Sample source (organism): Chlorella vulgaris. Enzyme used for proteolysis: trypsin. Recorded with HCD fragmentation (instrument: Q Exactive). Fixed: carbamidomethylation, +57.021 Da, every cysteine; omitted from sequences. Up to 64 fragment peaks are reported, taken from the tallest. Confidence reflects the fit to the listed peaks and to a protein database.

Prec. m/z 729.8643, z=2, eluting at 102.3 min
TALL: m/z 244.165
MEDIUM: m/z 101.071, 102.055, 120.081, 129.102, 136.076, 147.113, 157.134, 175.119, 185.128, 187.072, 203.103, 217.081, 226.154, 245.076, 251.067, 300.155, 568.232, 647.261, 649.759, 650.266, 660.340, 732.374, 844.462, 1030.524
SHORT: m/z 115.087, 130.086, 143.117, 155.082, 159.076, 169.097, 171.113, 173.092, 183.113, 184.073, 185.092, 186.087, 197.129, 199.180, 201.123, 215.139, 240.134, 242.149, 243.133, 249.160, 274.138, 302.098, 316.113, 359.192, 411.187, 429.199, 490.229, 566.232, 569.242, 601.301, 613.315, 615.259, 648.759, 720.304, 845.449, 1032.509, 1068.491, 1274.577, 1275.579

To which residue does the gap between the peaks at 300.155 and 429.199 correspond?
Here the gap is 129.044, a match for glutamate (E) with its residue mass of 129.043.

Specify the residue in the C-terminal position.
K (lysine).

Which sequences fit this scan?
LADEGELAGLMDPK (confident, 99%)

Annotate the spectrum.
147.113  y1
244.165  y2
359.192  y3
490.229  y4
660.340  y6
844.462  y8
1030.524  y10
1274.577  y12
185.128  b2
300.155  b3
429.199  b4
615.259  b6
129.102  y1-18
130.086  y1-17
226.154  y2-18
411.187  b4-18
157.134  a2
242.149  int. LAG
302.098  int. DEG
316.113  int. ADE
102.055  imm E
1275.579  y12 iso1